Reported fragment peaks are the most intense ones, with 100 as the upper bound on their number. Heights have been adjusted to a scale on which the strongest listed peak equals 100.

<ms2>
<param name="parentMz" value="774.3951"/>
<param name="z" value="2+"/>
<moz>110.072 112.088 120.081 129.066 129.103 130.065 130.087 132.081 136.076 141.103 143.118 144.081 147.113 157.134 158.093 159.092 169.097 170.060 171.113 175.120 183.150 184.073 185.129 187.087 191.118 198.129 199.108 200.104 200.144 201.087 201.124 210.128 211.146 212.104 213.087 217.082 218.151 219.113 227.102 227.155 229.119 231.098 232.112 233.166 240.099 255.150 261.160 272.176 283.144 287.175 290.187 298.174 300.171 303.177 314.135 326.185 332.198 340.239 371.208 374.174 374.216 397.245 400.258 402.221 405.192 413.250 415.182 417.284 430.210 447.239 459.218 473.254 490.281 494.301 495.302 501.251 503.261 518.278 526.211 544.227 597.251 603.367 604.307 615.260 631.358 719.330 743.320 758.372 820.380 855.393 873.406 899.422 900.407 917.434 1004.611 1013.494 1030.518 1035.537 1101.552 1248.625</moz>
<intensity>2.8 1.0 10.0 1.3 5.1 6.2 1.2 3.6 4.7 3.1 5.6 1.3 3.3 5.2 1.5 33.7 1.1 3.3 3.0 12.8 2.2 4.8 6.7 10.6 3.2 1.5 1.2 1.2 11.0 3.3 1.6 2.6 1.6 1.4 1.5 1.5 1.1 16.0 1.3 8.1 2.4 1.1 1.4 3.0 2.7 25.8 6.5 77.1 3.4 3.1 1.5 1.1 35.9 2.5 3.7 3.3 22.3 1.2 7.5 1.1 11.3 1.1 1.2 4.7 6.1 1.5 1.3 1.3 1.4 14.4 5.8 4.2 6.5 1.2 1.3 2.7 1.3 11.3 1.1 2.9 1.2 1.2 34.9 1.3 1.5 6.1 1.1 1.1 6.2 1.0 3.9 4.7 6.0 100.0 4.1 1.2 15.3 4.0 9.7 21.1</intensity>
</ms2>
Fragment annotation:
- 112.088: immonium R-NH3
- 120.081: immonium F
- 157.134: int(AL-CO)
- 158.093: y1-NH3+
- 159.092: immonium W
- 171.113: int(PT-CO)
- 175.120: y1+
- 183.150: int(LP-CO)
- 185.129: int(AL)
- 191.118: int(FA-CO)
- 199.108: int(PT)
- 200.104: int(AQ)
- 201.087: int(EA)
- 211.146: int(LP)
- 213.087: int(TE-H2O)
- 217.082: int(TD)
- 219.113: int(FA)
- 231.098: int(TE)
- 233.166: int(IF-CO)
- 261.160: int(IF)
- 272.176: a2+
- 300.171: b2+
- 303.177: y2+
- 314.135: int(PTD)
- 332.198: int(IFA)
- 374.216: y3+
- 415.182: int(PTDT)
- 447.239: b3+
- 459.218: y8++
- 490.281: a4+
- 503.261: y4+
- 518.278: b4+
- 544.227: int(PTDTE)
- 603.367: a5+
- 604.307: y5+
- 615.260: int(PTDTEA)
- 631.358: b5+
- 719.330: y6+
- 820.380: y7+
- 899.422: y8-H2O+
- 900.407: y8-NH3+
- 917.434: y8+
- 1013.494: y9-NH3+
- 1030.518: y9+
- 1101.552: y10+
- 1248.625: y11+
Assignment: WIFALPTDTEAQR
Certainty: very high
Lower-ranked matches: none in contention
Mods: none; Elemental formula: C71H106N18O21; Monoisotopic mass: 1546.7780 Da; Error: -1.5 ppm; Matched intensity: 74%; Protein: ethanolamine kinase (NCU02726, Q7SGC3); Position in protein: 232-244; Measured neutral mass: 1546.776 Da

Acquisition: Sample: Neurospora crassa. Experimental condition: strain: FGSC 2489; genotype: wild type; medium: Vogel's salts, pre-grown on 2% sucrose; treatment: D-xylose; dose: 2 mM; time: 2 minute. Digestion of the proteins employed trypsin. Recorded on Q Exactive.